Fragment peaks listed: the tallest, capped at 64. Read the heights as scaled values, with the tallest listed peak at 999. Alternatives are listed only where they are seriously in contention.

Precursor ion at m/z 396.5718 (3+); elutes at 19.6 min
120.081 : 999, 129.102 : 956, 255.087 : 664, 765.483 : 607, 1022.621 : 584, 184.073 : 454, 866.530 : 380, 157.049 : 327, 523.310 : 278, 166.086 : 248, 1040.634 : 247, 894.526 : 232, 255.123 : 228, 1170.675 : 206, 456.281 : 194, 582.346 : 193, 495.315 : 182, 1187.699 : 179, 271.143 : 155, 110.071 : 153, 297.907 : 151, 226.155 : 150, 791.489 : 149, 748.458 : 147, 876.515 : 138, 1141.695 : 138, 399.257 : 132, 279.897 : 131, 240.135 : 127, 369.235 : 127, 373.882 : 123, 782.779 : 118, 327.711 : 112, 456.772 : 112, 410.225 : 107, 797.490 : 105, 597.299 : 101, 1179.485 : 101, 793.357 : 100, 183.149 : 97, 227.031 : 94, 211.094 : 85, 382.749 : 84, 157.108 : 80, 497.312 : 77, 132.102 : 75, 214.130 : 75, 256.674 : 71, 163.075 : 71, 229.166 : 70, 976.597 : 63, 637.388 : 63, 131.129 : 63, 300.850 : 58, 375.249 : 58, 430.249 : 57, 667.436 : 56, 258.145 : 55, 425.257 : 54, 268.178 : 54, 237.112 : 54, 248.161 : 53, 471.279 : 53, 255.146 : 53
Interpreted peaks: 166.09 (y1); 157.11 (b2^2+); 214.13 (b3^2+); 637.39 (b5); 765.48 (b6); 894.53 (b7); 1022.62 (b8); 410.23 (b3-NH3); 523.31 (b4-NH3); 748.46 (b6-NH3); 876.52 (b7-H2O); 399.26 (a3); 866.53 (a7); 1187.70 (precursor); 120.08 (imm F)
Interpretation: RRNIPKEKF
Match confidence: confident, 99%
Modified residues: none
Monoisotopic mass: 1186.6935 Da
Precursor mass error: +0.1 ppm
Share of listed intensity explained: 37%
Cleavages seen: 6 of 8
Taxon: Homo sapiens
Precursor neutral mass: 1186.694 Da

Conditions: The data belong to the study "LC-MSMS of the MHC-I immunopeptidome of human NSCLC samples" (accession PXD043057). Source organism: Homo sapiens. Recorded for this sample: material: lung tumor tissue; clinical group: non-small cell lung carcinoma; extract: MHC class I immunoprecipitation (W6/32), eluted peptides. Peptides analyzed as is, no protease digest. Tandem mass spectra were obtained on orbitrap.